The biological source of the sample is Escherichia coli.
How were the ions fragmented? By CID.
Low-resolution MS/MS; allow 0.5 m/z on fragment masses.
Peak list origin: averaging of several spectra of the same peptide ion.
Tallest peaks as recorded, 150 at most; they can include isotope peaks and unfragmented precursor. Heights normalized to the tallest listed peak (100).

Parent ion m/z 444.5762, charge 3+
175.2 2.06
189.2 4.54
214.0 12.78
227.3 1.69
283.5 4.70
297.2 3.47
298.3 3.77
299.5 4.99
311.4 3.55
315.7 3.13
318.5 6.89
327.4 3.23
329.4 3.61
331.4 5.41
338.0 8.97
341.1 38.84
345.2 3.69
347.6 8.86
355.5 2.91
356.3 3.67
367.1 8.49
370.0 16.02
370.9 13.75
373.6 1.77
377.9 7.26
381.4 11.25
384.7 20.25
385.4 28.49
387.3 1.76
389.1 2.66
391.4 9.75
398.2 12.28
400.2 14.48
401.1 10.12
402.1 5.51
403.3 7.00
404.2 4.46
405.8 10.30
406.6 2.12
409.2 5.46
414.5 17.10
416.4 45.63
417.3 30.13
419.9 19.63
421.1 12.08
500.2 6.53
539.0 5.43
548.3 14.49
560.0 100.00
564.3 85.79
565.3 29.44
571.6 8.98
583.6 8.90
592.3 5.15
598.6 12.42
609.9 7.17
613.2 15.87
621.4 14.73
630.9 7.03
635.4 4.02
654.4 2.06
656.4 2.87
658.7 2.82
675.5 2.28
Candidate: NVMGVPAVFVNGK (confident)
Modified residues: none
Formula: C60H98N16O16S
Theoretical neutral mass: 1330.7067 Da
Share of listed intensity explained: 40%
Fragment assignments: y5 564.3; y8^2+ 416.4; y11^2+ 560.0; b2 214.0; b3 345.2; b8^2+ 384.7; y4-NH3 400.2; y5 iso1 565.3